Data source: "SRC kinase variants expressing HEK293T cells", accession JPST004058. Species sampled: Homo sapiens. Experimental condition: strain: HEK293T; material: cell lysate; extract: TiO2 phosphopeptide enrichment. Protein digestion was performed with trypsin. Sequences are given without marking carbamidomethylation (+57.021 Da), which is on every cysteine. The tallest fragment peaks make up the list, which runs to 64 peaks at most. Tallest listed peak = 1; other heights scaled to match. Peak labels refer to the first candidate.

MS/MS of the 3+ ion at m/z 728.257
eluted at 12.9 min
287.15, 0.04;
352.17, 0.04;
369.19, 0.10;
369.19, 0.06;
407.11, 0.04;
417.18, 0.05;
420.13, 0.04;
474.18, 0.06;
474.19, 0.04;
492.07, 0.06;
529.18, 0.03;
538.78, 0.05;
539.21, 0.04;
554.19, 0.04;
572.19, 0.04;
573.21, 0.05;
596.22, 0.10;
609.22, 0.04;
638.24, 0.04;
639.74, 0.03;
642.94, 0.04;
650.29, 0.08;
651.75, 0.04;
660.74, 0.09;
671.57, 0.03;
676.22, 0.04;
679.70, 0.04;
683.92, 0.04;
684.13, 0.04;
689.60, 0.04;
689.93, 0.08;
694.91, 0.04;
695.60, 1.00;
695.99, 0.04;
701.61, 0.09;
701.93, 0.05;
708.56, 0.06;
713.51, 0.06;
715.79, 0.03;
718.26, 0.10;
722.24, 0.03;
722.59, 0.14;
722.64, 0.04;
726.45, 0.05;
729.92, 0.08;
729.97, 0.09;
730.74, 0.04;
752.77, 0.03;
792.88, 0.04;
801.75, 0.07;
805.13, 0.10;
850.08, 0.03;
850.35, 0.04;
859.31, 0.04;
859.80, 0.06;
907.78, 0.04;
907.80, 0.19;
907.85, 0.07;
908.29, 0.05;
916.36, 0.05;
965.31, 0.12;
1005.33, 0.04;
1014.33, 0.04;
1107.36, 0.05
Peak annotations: 474.18 y6^2; 596.22 y8^2; 660.74 y9^2; 718.26 y10^2; 801.75 y11^2; 907.80 y13^2; 965.31 y14^2; 369.19 b3; 1107.36 b9; 554.19 b9^2; 676.22 b11^2; 651.75 y9-H2O^2; 752.77 y11-H3PO4^2; 1005.33 y15-NH3^2; 352.17 b3-NH3; 650.29 b6-H3PO4; 695.60 precursor-H3PO4^3; 722.24 precursor-H2O^3; 722.59 precursor-NH3^3; 529.18 internal Y[Phospho]ER
Top candidate: RPDPDS[Phospho]DEDEDY[Phospho]ERER (prob. 99%)
Mods: phosphorylation on S6 and phosphorylation on Y12
Chemical formula: C80H121N25O43P2
Explained intensity: 52%
Bonds covered: 9 of 15
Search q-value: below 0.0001
Source protein: Splicing factor 45 (RBM17, Q96I25)
Order not fixed by the main ion series: R1-P2, P4-D5, Y12-R16